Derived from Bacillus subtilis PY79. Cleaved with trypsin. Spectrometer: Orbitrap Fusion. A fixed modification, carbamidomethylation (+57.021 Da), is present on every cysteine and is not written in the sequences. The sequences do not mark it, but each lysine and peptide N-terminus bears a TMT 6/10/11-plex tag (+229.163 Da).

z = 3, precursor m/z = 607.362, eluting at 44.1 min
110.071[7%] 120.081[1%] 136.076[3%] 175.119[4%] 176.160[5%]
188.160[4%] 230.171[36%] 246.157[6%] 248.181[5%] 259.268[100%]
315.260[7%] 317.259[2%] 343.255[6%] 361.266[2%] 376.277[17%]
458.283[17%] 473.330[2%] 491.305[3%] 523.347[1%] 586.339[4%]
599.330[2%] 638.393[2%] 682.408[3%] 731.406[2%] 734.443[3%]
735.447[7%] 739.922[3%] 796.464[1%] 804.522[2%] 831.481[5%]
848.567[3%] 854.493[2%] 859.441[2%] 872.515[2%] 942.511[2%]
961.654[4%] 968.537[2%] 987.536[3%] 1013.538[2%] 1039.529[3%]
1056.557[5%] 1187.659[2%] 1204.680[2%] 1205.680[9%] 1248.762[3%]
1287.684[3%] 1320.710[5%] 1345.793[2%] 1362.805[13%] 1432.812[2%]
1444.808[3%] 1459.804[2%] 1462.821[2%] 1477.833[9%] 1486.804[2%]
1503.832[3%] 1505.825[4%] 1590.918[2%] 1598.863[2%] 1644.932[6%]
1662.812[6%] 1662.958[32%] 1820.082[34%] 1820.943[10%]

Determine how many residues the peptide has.
10 amino acid residues.

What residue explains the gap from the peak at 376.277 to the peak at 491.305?
Observed difference: 115.028. Matching residue: aspartate (D). Residue mass: 115.027.

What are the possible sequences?
IN(deam)NSAELKDK
How sure: 99%

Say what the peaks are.
cleaved tag: 230.17
y2(2+): 246.16
a1: 315.26
b1: 343.26
y1: 376.28
b2: 458.28
y2: 491.31
y3: 848.57
b6: 859.44
y4: 961.65
y7: 1248.76
y8: 1362.81
b9: 1444.81
y9: 1477.83
p: 1820.08

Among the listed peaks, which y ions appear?
y1, y2, y3, y4, y7, y8 and y9.

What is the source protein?
General stress protein 26 (ydaG, P80238), residues 88 to 97.

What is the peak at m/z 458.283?
The ion observed at m/z 458.283 is b2. It represents the first 2 residues (IN), charge 1+.

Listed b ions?
b1, b2, b6 and b9.